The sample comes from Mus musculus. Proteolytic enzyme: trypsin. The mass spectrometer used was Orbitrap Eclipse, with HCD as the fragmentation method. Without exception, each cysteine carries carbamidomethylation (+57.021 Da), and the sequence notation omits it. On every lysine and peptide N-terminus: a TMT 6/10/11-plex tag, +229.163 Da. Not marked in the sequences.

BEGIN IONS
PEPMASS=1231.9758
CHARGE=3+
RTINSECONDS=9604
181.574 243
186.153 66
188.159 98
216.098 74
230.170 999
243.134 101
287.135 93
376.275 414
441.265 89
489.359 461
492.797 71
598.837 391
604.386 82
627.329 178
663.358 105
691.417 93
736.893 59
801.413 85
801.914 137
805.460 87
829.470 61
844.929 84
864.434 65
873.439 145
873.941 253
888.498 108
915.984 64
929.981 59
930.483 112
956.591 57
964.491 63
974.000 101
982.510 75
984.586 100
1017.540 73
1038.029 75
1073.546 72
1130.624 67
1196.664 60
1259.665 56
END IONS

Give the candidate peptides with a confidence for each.
PNGEKPDEFESGISQALLELEM(ox)NSDLK
Match probability: 0.99
Other candidates: -

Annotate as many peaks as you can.
216.10: internal SQ
230.17: cleaved tag
243.13: internal LE
287.14: internal SQA
376.28: y1
441.27: b2
489.36: y2
492.80: b5 2+
598.84: b7 2+
604.39: y3
627.33: b4
663.36: b8 2+
691.42: y4
736.89: b9 2+
801.41: b10 2+
801.91: b10 2+ 13C
805.46: y5
844.93: b11 2+
864.43: b12-H2O 2+
873.44: b12 2+
873.94: b12 2+ 13C
888.50: y6-CH4SO
929.98: b13 2+
930.48: b13 2+ 13C
956.59: a5
964.49: b14-H2O 2+
984.59: b5
1017.54: y7-CH4SO
1130.62: y8-CH4SO
1196.66: b7
1259.67: y9-CH4SO

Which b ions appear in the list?
b2, b4, b5, b7, b8, b9, b10, b11, b12 and b13.

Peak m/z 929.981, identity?
The ion b13 2+ accounts for m/z 929.981: the first 13 residues (PNGEKPDEFESGI), charge 2+.

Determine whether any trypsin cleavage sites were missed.
No site was missed.